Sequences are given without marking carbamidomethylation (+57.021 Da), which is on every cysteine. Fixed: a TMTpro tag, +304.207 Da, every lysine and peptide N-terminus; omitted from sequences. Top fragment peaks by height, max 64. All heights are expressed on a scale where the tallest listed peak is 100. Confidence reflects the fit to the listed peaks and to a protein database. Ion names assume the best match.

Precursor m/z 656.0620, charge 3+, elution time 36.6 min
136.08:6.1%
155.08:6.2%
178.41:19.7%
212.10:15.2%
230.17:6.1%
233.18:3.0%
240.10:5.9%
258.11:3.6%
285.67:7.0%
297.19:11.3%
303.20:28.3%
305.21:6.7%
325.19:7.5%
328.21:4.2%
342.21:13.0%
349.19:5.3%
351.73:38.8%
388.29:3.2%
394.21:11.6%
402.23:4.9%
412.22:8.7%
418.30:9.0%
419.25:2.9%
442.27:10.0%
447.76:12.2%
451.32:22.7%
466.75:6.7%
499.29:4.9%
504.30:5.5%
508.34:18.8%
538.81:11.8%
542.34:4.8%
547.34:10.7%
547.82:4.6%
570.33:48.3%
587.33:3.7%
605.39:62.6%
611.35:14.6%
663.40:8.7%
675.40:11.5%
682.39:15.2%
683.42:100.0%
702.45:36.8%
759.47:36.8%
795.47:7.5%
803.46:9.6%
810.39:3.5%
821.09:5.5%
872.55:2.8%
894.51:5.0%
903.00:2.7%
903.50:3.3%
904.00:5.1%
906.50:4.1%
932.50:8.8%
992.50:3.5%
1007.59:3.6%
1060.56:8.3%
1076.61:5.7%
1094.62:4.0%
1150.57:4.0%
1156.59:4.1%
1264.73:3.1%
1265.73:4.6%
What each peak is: y1 +K (451.32), y2 +G (508.34), y3 +P (605.39), y3^2+ (303.20), y4 +P (702.45), y4^2+ (351.73), y5 +G (759.47), y6 +I (872.55), b1 +H (442.27), b2 +G (499.29), b3 +A (570.33), b3^2+ (285.67), b4 +I (683.42), b4^2+ (342.21), b6^2+ +PG (419.25), b7 +G (894.51), b7^2+ (447.76), b8 +L (1007.59), b8^2+ (504.30), b9 +S (1094.62), b9^2+ (547.82), b11 +IG (1264.73), b9-H2O (1076.61), b9-H2O^2+ (538.81), a3 (542.34), internal-PG (155.08), internal-PGG (212.10), internal-IPGG (325.19), internal-PGGLS (412.22), intact tag (305.21), b11 M+1 (1265.73)
Match: HGAIPGGLSIGPPGK
Confidence in the match: 99%
Modifications: only the fixed ones
Mass error: -0.8 ppm
Share of listed intensity explained: 70%
Precursor neutral mass: 1965.164 Da
Order taken from the database: P5-G6

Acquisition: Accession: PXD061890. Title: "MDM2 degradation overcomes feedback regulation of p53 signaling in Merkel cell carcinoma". Sample origin: Homo sapiens. Peptides were produced with trypsin as the protease. The peptide ions were fragmented by HCD; the mass spectrometer was Orbitrap Fusion Lumos.